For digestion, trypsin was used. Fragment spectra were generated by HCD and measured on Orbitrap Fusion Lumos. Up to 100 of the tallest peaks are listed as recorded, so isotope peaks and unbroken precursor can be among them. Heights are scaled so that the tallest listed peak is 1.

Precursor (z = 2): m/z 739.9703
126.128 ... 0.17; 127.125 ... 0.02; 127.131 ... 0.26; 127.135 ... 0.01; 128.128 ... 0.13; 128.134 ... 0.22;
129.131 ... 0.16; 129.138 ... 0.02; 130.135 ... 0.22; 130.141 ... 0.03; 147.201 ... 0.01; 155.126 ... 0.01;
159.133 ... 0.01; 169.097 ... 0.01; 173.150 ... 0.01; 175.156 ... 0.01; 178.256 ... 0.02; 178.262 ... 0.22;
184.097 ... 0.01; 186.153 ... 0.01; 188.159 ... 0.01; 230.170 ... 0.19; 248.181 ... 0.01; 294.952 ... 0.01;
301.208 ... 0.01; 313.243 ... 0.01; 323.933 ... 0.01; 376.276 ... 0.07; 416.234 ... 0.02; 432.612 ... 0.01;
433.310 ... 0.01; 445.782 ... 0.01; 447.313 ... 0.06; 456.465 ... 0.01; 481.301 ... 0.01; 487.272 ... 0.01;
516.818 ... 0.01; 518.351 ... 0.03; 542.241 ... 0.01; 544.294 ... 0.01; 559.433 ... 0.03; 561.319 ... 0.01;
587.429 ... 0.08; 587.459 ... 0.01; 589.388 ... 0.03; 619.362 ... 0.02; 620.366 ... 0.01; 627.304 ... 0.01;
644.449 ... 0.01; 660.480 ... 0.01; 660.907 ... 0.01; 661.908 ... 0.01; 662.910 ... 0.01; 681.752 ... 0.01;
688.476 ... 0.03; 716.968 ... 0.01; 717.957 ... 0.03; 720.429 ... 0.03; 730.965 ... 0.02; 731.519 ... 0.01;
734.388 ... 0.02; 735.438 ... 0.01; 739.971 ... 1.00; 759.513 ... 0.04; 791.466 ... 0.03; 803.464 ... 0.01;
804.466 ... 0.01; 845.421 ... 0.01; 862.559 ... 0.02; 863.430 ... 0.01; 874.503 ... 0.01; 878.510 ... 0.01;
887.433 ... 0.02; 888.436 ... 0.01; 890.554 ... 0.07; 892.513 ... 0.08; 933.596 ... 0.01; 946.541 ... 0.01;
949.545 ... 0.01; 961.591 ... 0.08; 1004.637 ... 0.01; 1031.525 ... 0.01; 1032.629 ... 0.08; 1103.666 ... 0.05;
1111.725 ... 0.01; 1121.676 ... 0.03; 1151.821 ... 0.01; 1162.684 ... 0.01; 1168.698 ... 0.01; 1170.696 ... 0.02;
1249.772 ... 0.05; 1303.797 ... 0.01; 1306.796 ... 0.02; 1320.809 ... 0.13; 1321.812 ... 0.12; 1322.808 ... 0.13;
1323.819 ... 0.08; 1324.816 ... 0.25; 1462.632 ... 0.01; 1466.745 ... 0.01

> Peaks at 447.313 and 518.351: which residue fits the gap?
Between the peaks lies a gap of 71.038, matching alanine (A), for which the residue mass is 71.037.

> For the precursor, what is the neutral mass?
Mass (neutral) 1477.926 Da, computed as (m/z − 1.00728) × 2.

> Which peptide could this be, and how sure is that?
1. (tmt)-K(tmt)TAMAAAK(tmt)	0.99

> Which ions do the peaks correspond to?
| m/z | ion |
|---|---|
| 126.128 | reporter ion |
| 127.125 | reporter ion |
| 127.131 | reporter ion |
| 127.135 | reporter ion |
| 128.128 | reporter ion |
| 128.134 | reporter ion |
| 129.131 | reporter ion |
| 129.138 | reporter ion |
| 130.135 | reporter ion |
| 130.141 | reporter ion |
| 230.170 | whole tag |
| 376.276 | y1 |
| 445.782 | b4++ |
| 447.313 | y2 |
| 481.301 | b5++ |
| 516.818 | b6++ |
| 518.351 | y3 |
| 559.433 | a1 |
| 587.429 | b1 |
| 589.388 | y4 |
| 660.480 | a2 |
| 688.476 | b2 |
| 720.429 | y5 |
| 730.965 | prec-H2O++ |
| 731.519 | a3 |
| 739.971 | prec++ |
| 759.513 | b3 |
| 791.466 | y6 |
| 862.559 | a4 |
| 874.503 | y7-H2O |
| 890.554 | b4 |
| 892.513 | y7 |
| 933.596 | a5 |
| 961.591 | b5 |
| 1004.637 | a6 |
| 1032.629 | b6 |
| 1103.666 | b7 |

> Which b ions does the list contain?
b1, b2, b3, b4, b5, b6 and b7.

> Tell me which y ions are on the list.
y1, y2, y3, y4, y5, y6 and y7.

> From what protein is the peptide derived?
Large ribosomal subunit protein eL24 (Rpl24, A0A8C2M7D0), residues 124 to 131 (not unique: other genes encoding it, 3).